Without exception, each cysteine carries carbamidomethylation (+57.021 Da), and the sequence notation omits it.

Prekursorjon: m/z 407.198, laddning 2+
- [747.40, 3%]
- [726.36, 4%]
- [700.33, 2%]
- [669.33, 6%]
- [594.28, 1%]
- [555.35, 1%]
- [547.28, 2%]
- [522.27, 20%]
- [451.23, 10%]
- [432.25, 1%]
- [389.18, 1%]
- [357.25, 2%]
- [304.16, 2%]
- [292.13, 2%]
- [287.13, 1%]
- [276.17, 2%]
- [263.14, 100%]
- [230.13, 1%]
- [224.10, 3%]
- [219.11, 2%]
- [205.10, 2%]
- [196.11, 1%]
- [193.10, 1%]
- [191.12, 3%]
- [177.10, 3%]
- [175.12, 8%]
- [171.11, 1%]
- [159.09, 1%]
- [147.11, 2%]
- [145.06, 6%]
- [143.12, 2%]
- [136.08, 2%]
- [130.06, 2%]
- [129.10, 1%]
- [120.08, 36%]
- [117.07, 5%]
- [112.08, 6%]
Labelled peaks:
y1: 175.12
y2: 304.16
y3: 451.23
y4: 522.27
y5: 669.33
y6: 726.36
b2: 145.06
b3: 292.13
y2-NH3: 287.13
a2: 117.07
int GF-CO: 177.10
int FA-CO: 191.12
int GF: 205.10
int FA: 219.11
immonium F: 120.08
Proposed sequence: SGFAFER
Probability: 99%
Molecular formula: C37H52N10O11 | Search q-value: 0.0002

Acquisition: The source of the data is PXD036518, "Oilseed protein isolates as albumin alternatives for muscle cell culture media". The sample: organism: Brassica napus; material: rapeseed protein isolate; extract: alkaline extraction, acid precipitation, soluble at pH 7.2, ultrafiltration 3 kDa. Protein digestion was performed with trypsin. Data were collected with HCD fragmentation on Orbitrap Exploris 480.